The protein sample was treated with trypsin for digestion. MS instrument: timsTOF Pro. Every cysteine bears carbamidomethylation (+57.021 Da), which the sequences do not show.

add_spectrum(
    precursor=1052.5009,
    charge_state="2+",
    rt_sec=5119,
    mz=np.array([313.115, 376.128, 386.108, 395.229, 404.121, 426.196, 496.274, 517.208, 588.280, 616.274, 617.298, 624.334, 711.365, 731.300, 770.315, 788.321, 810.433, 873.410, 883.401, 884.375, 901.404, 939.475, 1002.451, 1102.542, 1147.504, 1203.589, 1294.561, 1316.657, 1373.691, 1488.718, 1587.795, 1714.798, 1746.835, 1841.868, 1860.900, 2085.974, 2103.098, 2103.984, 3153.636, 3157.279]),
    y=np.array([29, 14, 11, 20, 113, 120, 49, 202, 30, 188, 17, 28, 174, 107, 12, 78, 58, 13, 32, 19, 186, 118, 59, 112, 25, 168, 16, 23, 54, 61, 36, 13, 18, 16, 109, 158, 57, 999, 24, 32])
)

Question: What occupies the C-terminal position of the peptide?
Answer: Lysine, written K.

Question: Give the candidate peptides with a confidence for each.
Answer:
- DQCIVDGLTYEVSQTFTK (prob. 0.99)

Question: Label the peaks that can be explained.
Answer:
- 376.13: a3
- 386.11: b3-H2O
- 395.23: y3
- 404.12: b3
- 496.27: y4
- 517.21: b4
- 588.28: a5
- 616.27: b5
- 624.33: y5
- 711.37: y6
- 731.30: b6
- 770.32: b7-H2O
- 788.32: b7
- 810.43: y7
- 873.41: a8
- 883.40: b8-H2O
- 884.38: b8-NH3
- 901.40: b8
- 939.48: y8
- 1002.45: b9
- 1102.54: y9
- 1147.50: b10-H2O
- 1203.59: y10
- 1294.56: b11
- 1316.66: y11
- 1373.69: y12
- 1488.72: y13
- 1587.80: y14
- 1860.90: y16
- 2103.98: p

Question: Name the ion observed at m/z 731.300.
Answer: m/z 731.300 is identified as b6, representing the first 6 residues (DQCIVD), charge 1+.

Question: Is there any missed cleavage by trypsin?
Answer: Zero.

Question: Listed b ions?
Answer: b3, b4, b5, b6, b7, b8, b9 and b11.

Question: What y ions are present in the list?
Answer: y3, y4, y5, y6, y7, y8, y9, y10, y11, y12, y13, y14 and y16.